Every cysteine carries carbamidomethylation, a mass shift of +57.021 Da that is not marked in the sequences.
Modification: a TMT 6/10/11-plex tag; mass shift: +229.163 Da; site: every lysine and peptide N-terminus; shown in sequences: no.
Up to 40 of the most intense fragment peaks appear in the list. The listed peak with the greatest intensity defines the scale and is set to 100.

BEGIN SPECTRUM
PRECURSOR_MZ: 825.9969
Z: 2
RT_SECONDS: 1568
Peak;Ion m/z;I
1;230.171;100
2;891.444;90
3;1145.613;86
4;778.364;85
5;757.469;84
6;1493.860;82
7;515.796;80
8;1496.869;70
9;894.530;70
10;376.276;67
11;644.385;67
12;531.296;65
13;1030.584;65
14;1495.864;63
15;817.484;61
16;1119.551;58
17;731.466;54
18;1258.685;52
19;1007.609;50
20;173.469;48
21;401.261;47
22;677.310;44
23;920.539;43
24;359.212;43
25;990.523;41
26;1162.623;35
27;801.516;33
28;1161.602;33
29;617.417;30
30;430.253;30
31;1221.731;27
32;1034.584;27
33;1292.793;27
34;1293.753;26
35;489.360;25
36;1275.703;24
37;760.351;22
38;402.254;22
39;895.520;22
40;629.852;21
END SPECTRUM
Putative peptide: EATLLYNQLK
Match probability: 0.99
Close rivals: none
PTMs: only the fixed ones
Molecular formula: C70[13C]8H129N15[15N]2O21
Theoretical neutral mass: 1649.9758 Da
Matched intensity: 54%
Cleavages seen: 9 of 9
Fragment annotation:
m/z 230.171: whole tag
m/z 1145.613: b8-NH3
m/z 757.469: b5
m/z 894.530: y5
m/z 376.276: y1
m/z 644.385: b4
m/z 531.296: b3
m/z 817.484: prec-NH3(2+)
m/z 731.466: y4
m/z 1258.685: b9-NH3
m/z 1007.609: y6
m/z 920.539: b6
m/z 359.212: b1
m/z 1162.623: b8
m/z 617.417: y3
m/z 430.253: b2
m/z 1221.731: y8
m/z 1034.584: b7
m/z 1292.793: y9
m/z 489.360: y2
m/z 1275.703: b9
m/z 402.254: a2

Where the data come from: Sample from Chlamydomonas reinhardtii. Cells grown in TAP or nitrogen-free TAP under continuous light at 25 °C; extracellular vesicles isolated from culture medium and proteins analysed by LC-MS/MS on an Orbitrap Fusion. Sample details: material: extracellular vesicles from culture medium. The peptides result from digestion with trypsin. Spectra from Orbitrap Fusion, fragmentation method HCD.